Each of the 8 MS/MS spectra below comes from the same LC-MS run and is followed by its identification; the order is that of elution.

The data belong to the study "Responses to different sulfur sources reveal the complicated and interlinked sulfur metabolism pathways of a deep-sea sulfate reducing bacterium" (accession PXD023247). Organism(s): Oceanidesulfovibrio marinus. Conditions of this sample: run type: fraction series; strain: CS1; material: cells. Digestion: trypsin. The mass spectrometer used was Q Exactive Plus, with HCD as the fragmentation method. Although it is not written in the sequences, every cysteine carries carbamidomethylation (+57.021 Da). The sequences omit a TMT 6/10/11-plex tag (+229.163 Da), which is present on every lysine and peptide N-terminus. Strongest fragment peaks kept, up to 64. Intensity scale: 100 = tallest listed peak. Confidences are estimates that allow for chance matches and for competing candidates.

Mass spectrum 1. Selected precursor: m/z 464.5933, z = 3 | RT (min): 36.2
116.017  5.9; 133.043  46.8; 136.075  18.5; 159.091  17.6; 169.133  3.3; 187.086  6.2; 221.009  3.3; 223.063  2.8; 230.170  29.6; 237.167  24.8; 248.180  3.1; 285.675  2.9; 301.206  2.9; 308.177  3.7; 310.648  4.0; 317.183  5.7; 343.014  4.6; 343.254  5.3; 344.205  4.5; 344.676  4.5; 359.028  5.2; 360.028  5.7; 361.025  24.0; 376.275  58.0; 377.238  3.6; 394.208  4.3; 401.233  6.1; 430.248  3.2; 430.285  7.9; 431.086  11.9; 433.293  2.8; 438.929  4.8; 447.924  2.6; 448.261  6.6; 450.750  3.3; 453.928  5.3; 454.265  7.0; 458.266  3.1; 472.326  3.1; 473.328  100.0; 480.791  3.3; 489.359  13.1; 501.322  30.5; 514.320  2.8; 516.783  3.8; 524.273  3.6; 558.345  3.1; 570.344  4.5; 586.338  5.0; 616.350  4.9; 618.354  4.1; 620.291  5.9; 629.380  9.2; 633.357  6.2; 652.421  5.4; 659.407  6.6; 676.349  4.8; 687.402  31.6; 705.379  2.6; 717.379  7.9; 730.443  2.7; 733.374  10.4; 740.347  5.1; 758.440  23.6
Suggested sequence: FM(+15.99)TDYLK
Match confidence: 99%
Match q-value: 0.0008
Protein: Branched-chain amino acid ABC transporter substrate-binding protein (DQK91_04950, A0A6P1ZNW6)
Annotation:
| m/z | ion |
|---|---|
| 376.28 | y1 |
| 489.36 | y2 |
| 652.42 | y3 |
| 377.24 | b1 |
| 524.27 | b2 |
| 740.35 | b4 |
| 676.35 | b4-CH4SO |
| 136.08 | immonium Y |
| 230.17 | cleaved tag |
Probably co-isolated: LSAWACPK/3 at m/z 464.27, with b2 430.29, y2 473.33, b3 501.32, y3 633.36, b4 687.40, b5 758.44

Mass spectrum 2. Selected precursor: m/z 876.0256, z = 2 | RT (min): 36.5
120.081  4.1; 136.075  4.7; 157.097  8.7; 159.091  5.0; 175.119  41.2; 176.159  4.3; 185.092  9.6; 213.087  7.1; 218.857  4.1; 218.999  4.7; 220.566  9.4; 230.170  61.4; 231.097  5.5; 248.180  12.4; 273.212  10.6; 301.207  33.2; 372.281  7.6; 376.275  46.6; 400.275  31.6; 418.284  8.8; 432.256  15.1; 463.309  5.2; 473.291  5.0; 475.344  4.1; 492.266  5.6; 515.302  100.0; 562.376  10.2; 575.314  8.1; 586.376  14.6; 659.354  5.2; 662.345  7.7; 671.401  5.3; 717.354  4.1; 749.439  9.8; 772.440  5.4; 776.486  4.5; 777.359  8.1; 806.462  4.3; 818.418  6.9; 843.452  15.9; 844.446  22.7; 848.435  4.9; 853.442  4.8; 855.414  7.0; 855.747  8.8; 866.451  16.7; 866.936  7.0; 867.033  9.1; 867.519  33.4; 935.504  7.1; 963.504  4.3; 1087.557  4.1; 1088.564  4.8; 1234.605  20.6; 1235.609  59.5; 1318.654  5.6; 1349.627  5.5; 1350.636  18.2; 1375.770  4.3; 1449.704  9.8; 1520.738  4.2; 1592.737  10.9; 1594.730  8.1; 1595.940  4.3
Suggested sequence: GRVEYEILSVK
Match confidence: 90%
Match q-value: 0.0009
Protein: Transcription elongation factor GreA (greA, A0A6P1ZF52)
Annotation:
| m/z | ion |
|---|---|
| 376.28 | y1 |
| 475.34 | y2 |
| 562.38 | y3 |
| 671.40 | b4 |
| 963.50 | b6 |
| 1375.77 | b10 |
| 867.52 | prec-NH3 2+ |
| 136.08 | immonium Y |
| 230.17 | cleaved tag |

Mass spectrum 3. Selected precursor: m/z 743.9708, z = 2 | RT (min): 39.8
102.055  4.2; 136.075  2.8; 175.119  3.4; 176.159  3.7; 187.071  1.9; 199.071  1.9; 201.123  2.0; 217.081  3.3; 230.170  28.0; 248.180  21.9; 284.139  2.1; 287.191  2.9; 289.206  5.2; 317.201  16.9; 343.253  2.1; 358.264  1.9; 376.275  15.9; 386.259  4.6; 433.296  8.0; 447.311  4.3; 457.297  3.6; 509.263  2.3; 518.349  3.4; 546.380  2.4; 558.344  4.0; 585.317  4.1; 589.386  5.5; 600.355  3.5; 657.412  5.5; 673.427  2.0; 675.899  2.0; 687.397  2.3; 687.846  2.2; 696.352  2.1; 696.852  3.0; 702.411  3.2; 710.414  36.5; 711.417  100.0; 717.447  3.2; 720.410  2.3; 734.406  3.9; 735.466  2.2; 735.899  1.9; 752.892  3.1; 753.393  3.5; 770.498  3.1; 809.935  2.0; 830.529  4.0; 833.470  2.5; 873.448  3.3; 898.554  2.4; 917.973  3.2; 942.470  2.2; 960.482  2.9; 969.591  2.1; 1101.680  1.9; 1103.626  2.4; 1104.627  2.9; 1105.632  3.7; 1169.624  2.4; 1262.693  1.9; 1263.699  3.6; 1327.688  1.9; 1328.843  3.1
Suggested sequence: GVATVLQAAAK
Match confidence: 99%
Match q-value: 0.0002
Protein: Electron transfer flavoprotein subunit beta (DQK91_07985, A0A6P1ZKR4)
Annotation:
| m/z | ion |
|---|---|
| 376.28 | y1 |
| 447.31 | y2 |
| 518.35 | y3 |
| 589.39 | y4 |
| 717.45 | y5 |
| 830.53 | y6 |
| 1101.68 | y9 |
| 287.19 | b1 |
| 386.26 | b2 |
| 457.30 | b3 |
| 558.34 | b4 |
| 657.41 | b5 |
| 770.50 | b6 |
| 898.55 | b7 |
| 969.59 | b8 |
| 358.26 | a2 |
| 230.17 | cleaved tag |

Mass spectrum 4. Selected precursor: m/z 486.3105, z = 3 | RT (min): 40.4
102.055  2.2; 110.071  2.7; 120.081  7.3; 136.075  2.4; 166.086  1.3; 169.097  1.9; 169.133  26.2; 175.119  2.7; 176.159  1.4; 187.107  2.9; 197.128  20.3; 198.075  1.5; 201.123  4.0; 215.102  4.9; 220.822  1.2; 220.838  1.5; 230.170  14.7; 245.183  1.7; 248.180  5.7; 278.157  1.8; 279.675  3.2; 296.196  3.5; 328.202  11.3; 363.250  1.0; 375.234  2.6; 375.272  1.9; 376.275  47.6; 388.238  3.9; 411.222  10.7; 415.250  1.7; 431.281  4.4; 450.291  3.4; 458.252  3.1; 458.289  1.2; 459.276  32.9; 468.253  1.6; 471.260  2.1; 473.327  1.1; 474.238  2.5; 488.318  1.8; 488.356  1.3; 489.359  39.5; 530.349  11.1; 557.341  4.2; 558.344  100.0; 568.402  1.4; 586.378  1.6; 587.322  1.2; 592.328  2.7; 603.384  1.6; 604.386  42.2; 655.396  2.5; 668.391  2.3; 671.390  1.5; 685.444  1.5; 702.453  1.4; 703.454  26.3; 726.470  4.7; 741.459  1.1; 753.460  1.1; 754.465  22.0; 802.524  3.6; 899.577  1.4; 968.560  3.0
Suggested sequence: GTAVPVVDLK
Match confidence: 99%
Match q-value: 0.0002
Annotation:
| m/z | ion |
|---|---|
| 376.28 | y1 |
| 489.36 | y2 |
| 245.18 | y2 2+ |
| 604.39 | y3 |
| 703.45 | y4 |
| 802.52 | y5 |
| 899.58 | y6 |
| 450.29 | y6 2+ |
| 388.24 | b2 |
| 459.28 | b3 |
| 558.34 | b4 |
| 655.40 | b5 |
| 754.47 | b6 |
| 968.56 | b8 |
| 586.38 | y3-H2O |
| 685.44 | y4-H2O |
| 431.28 | a3 |
| 530.35 | a4 |
| 726.47 | a6 |
| 169.13 | int VP-CO |
| 187.11 | int VD-CO |
| 197.13 | int VP |
| 215.10 | int VD |
| 296.20 | int VPV |
| 411.22 | int PVVD |
| 230.17 | cleaved tag |

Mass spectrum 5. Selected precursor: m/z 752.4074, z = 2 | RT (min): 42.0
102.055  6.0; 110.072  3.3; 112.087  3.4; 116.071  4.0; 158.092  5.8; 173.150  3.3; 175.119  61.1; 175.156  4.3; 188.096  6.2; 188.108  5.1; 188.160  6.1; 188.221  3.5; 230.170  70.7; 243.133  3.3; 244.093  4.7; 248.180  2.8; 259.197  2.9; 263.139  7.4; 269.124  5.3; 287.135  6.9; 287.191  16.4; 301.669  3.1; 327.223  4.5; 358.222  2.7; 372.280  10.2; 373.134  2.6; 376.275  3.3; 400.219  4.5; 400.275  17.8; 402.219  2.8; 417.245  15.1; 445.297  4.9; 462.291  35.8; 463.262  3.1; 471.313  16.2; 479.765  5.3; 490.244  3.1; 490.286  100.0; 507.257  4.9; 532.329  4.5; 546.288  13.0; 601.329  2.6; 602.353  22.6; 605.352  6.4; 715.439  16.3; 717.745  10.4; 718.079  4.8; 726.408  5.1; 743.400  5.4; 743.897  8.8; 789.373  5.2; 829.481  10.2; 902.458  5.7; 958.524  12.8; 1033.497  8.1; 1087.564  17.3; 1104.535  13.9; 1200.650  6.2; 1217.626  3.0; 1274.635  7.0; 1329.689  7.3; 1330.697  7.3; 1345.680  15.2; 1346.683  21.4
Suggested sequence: GLAMLNEELER
Match confidence: 99%
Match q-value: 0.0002
Protein: Alanine--tRNA ligase (alaS, A0ABX6NMT4)
Annotation:
| m/z | ion |
|---|---|
| 175.12 | y1 |
| 417.25 | y3 |
| 546.29 | y4 |
| 789.37 | y6 |
| 902.46 | y7 |
| 1033.50 | y8 |
| 1104.54 | y9 |
| 1217.63 | y10 |
| 287.19 | b1 |
| 400.28 | b2 |
| 471.31 | b3 |
| 602.35 | b4 |
| 715.44 | b5 |
| 829.48 | b6 |
| 958.52 | b7 |
| 1087.56 | b8 |
| 1200.65 | b9 |
| 1329.69 | b10 |
| 158.09 | y1-NH3 |
| 287.14 | y2-NH3 |
| 400.22 | y3-NH3 |
| 259.20 | a1 |
| 372.28 | a2 |
| 743.40 | prec-H2O 2+ |
| 743.90 | prec-NH3 2+ |
| 243.13 | int EL |
| 244.09 | int NE |
| 373.13 | int NEE |
| 102.06 | immonium E |
| 112.09 | immonium R-NH3 |
| 230.17 | cleaved tag |
| 1330.70 | b10 iso1 |

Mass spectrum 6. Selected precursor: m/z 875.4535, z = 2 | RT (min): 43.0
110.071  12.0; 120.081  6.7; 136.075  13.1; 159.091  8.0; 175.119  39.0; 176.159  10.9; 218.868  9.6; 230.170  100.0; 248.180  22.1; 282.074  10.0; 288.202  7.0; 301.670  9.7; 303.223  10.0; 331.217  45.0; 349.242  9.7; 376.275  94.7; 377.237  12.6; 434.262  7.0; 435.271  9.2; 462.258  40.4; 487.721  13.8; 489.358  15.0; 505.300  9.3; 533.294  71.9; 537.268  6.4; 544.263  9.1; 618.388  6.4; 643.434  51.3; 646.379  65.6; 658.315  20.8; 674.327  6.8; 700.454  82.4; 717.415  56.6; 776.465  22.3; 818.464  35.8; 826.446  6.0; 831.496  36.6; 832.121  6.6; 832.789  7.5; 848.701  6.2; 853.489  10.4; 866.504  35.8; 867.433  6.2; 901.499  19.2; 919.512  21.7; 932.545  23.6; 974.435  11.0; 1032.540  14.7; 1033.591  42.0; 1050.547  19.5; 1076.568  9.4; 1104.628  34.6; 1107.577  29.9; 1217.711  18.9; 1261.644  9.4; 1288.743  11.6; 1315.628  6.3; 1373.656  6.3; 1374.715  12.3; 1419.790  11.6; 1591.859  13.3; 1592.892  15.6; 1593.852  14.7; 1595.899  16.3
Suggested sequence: FCHANDLVEFIR
Match confidence: 90%
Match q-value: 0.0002
Protein: Methylenetetrahydrofolate reductase (metF, A0A6P1ZMM6)
Annotation:
| m/z | ion |
|---|---|
| 175.12 | y1 |
| 288.20 | y2 |
| 435.27 | y3 |
| 776.47 | y6 |
| 1076.57 | y9 |
| 1373.66 | y11 |
| 377.24 | b1 |
| 537.27 | b2 |
| 674.33 | b3 |
| 974.44 | b6 |
| 487.72 | b6 2+ |
| 544.26 | b7 2+ |
| 1315.63 | b9 |
| 658.32 | b9 2+ |
| 349.24 | a1 |
| 110.07 | immonium H |
| 120.08 | immonium F |
| 230.17 | cleaved tag |

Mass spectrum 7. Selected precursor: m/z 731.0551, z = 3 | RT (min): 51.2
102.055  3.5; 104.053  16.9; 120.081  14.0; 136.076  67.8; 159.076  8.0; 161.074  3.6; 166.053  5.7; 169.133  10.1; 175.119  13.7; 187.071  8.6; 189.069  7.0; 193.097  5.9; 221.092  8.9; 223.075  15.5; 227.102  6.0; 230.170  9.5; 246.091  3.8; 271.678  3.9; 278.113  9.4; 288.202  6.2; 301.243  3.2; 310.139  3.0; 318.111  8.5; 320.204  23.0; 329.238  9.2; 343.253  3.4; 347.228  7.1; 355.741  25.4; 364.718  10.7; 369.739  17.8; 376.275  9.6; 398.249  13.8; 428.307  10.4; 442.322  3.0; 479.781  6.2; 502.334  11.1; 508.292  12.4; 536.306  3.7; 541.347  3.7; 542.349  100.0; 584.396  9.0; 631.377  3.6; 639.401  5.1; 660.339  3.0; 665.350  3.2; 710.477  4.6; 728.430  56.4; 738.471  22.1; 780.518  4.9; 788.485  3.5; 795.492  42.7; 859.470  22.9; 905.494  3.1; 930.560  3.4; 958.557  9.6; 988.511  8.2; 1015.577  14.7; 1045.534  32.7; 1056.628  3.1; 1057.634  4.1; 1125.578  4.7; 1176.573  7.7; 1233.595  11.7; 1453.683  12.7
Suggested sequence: VVNPVGYGMGEMPETILR
Match confidence: 99%
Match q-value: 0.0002
Protein: UDP-N-acetylmuramoyl-L-alanyl-D-glutamate--2,6-diaminopimelate ligase (murE, A0ABX6NE43)
Annotation:
| m/z | ion |
|---|---|
| 175.12 | y1 |
| 288.20 | y2 |
| 502.33 | y4 |
| 631.38 | y5 |
| 728.43 | y6 |
| 364.72 | y6 2+ |
| 859.47 | y7 |
| 988.51 | y8 |
| 1045.53 | y9 |
| 1176.57 | y10 |
| 1233.60 | y11 |
| 1453.68 | y13 |
| 329.24 | b1 |
| 428.31 | b2 |
| 542.35 | b3 |
| 639.40 | b4 |
| 738.47 | b5 |
| 795.49 | b6 |
| 958.56 | b7 |
| 1015.58 | b8 |
| 301.24 | a1 |
| 710.48 | a5 |
| 930.56 | a7 |
| 159.08 | int GE-CO |
| 161.07 | int GM-CO |
| 187.07 | int GE |
| 189.07 | int GM |
| 193.10 | int GY-CO |
| 221.09 | int GY |
| 227.10 | int PE |
| 246.09 | int GMG |
| 278.11 | int GYG |
| 318.11 | int MGE |
| 102.06 | immonium E |
| 104.05 | immonium M |
| 136.08 | immonium Y |
| 230.17 | cleaved tag |
Probably co-isolated: LAGLPVFEPATAQECK/3 at m/z 730.41, with y1 376.28, y2 536.31, b4 584.40, y3 665.35, b6 780.52, b8 1056.63

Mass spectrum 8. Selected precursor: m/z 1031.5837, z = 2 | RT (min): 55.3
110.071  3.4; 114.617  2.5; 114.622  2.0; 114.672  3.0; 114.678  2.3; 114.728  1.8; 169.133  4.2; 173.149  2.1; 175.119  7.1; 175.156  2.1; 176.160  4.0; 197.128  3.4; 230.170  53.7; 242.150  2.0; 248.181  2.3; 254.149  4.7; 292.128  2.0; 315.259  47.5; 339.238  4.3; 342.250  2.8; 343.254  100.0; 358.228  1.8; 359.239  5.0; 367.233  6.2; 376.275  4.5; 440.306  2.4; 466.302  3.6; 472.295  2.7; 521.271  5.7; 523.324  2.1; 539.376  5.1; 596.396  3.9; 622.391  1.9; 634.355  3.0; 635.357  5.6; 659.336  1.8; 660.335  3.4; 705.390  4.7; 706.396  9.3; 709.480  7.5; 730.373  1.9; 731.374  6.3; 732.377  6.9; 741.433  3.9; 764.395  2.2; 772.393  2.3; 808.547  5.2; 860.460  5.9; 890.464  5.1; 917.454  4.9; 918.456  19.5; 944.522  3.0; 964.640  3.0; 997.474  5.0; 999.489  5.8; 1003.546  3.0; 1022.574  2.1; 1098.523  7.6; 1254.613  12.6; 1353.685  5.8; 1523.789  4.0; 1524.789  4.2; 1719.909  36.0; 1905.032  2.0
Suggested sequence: IPVGLVGVTGYTGMELAR
Match confidence: 99%
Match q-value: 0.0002
Protein: N-acetyl-gamma-glutamyl-phosphate reductase (argC, A0A6P1ZKI7)
Annotation:
| m/z | ion |
|---|---|
| 175.12 | y1 |
| 359.24 | y3 |
| 997.47 | y9 |
| 1098.52 | y10 |
| 1254.61 | y12 |
| 1353.69 | y13 |
| 1523.79 | y15 |
| 1719.91 | y17 |
| 860.46 | y17 2+ |
| 343.25 | b1 |
| 440.31 | b2 |
| 539.38 | b3 |
| 596.40 | b4 |
| 709.48 | b5 |
| 808.55 | b6 |
| 964.64 | b8 |
| 315.26 | a1 |
| 1022.57 | prec-H2O 2+ |
| 169.13 | int PV-CO |
| 197.13 | int PV |
| 254.15 | int PVG |
| 367.23 | int PVGL |
| 466.30 | int PVGLV |
| 523.32 | int PVGLVG |
| 230.17 | cleaved tag |
| 1524.79 | y15 iso1 |